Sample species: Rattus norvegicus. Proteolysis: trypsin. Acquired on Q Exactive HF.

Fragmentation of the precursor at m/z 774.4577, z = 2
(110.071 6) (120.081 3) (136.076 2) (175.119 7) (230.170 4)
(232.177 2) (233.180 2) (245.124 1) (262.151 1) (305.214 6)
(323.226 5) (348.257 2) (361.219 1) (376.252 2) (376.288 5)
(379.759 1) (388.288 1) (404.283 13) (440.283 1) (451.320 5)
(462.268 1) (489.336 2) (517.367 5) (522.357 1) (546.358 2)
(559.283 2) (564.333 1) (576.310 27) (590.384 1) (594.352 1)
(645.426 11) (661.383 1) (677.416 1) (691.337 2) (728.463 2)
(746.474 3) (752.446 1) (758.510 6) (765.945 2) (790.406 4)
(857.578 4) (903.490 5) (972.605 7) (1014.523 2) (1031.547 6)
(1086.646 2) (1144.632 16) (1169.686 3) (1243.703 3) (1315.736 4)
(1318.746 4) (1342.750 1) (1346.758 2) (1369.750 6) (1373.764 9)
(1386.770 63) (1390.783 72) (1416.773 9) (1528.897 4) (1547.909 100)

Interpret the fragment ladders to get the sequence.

Neutral mass 1546.901 Da (precursor m/z 774.4577, 2+).

y series, read from the C-terminus, beginning at water plus a proton (19.018):
y1 175.119: +156.101 = R
y2 262.151: +87.032 = S
y3 361.219: +99.068 = V
y4 462.268: +101.049 = T
y5 576.310: +114.042 = N
y6 691.337: +115.027 = D
y7 790.406: +99.069 = V
y8 903.490: +113.084 = L/I
y9 1031.547: +128.057 = Q
y10 1144.632: +113.085 = L/I
Mass difference, last y ion to MH+: 403.28 = V with the terminal +304.21

b ions in order from the N-terminus, measured from a proton (1.007):
b1 404.283: +403.276 = V with the terminal +304.21
b2 517.367: +113.084 = L/I
b3 645.426: +128.059 = Q
b4 758.510: +113.084 = L/I
b5 857.578: +99.068 = V
b6 972.605: +115.027 = D
b7 1086.646: +114.041 = N

The matching peptide is [+304.2071]-VLQIVDNTVSR; 1546.900 Da is its calculated mass. Caveat: nothing in these steps tells L from I.

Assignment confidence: almost certain, 99%
Fragment annotation: 175.119 (y1 +R), 262.151 (y2 +S), 361.219 (y3 +V), 462.268 (y4 +T), 576.310 (y5 +N), 691.337 (y6 +D), 790.406 (y7 +V), 903.490 (y8 +I), 1031.547 (y9 +Q), 1144.632 (y10 +L), 404.283 (b1 +[+304.2071]-V), 517.367 (b2 +L), 645.426 (b3 +Q), 758.510 (b4 +I), 857.578 (b5 +V), 972.605 (b6 +D), 1086.646 (b7 +N), 245.124 (y2-NH3), 559.283 (y5-NH3), 1014.523 (y9-NH3), 1169.686 (b8-H2O), 376.288 (a1), 765.945 (precursor-NH3^2), 1547.909 (precursor), 305.214 (intact tag)